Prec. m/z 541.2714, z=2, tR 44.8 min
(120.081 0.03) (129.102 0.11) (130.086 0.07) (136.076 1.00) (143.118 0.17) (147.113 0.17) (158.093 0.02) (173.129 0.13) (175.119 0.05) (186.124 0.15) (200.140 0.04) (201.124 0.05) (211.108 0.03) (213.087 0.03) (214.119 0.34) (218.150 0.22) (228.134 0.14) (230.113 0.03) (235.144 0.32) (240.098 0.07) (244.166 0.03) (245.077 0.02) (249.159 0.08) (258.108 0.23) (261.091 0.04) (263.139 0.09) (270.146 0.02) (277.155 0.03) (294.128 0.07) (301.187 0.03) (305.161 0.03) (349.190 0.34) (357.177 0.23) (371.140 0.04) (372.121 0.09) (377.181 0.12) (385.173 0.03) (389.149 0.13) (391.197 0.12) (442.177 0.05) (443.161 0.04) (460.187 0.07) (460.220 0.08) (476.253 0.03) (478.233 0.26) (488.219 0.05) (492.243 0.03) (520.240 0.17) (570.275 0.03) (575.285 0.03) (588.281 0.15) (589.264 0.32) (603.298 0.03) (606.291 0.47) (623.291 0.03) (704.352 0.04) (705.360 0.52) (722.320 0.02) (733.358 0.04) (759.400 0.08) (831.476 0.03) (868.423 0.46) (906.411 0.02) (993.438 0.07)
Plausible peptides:
1) (+43.01)-GIYVQEMAK (0.99)
Modifications: carbamylation on the N-terminus; Molecular formula: C47H76N12O15S; Monoisotopic mass: 1080.5274 Da; Share of listed intensity explained: 84%
Peaks accounted for:
(120.081 0.03)(n/a) (129.102 0.11)(y(1)-H2O) (130.086 0.07)(y(1)-NH3) (136.076 1.00)(imm Y) (143.118 0.17)(n/a) (147.113 0.17)(y(1)) (158.093 0.02)(n/a) (173.129 0.13)(n/a) (175.119 0.05)(n/a) (186.124 0.15)(a(2)) (200.140 0.04)(y(2)-H2O) (201.124 0.05)(y(2)-NH3) (211.108 0.03)(n/a) (213.087 0.03)(n/a) (214.119 0.34)(b(2)) (218.150 0.22)(y(2)) (228.134 0.14)(int VQ) (230.113 0.03)(int QE-CO) (235.144 0.32)(int YV-CO) (240.098 0.07)(int QE-H2O) (244.166 0.03)(n/a) (245.077 0.02)(n/a) (249.159 0.08)(int IY-CO) (258.108 0.23)(int QE) (261.091 0.04)(int EM) (263.139 0.09)(int YV) (270.146 0.02)(n/a) (277.155 0.03)(int IY) (294.128 0.07)(n/a) (301.187 0.03)(n/a) (305.161 0.03)(n/a) (349.190 0.34)(y(3)) (357.177 0.23)(int VQE) (371.140 0.04)(int QEM-H2O) (372.121 0.09)(n/a) (377.181 0.12)(b(3)) (385.173 0.03)(n/a) (389.149 0.13)(int QEM) (391.197 0.12)(int YVQ) (442.177 0.05)(n/a) (443.161 0.04)(n/a) (460.187 0.07)(int QEMA) (460.220 0.08)(y(4)-H2O) (476.253 0.03)(b(4)) (478.233 0.26)(y(4)) (488.219 0.05)(int VQEM) (492.243 0.03)(n/a) (520.240 0.17)(int YVQE) (570.275 0.03)(n/a) (575.285 0.03)(n/a) (588.281 0.15)(y(5)-H2O) (589.264 0.32)(y(5)-NH3) (603.298 0.03)(n/a) (606.291 0.47)(y(5)) (623.291 0.03)(n/a) (704.352 0.04)(n/a) (705.360 0.52)(y(6)) (722.320 0.02)(n/a) (733.358 0.04)(b(6)) (759.400 0.08)(n/a) (831.476 0.03)(n/a) (868.423 0.46)(y(7)) (906.411 0.02)(n/a) (993.438 0.07)(n/a)

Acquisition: Sample: Homo sapiens. Recorded for this sample: clinical group: histologically normal; time: adult; material: monocytes; extract: basic reversed-phase peptide fractionation; method: basic reversed-phase fractionation, LTQ Orbitrap Elite; fraction: 18. Fragmentation method: HCD.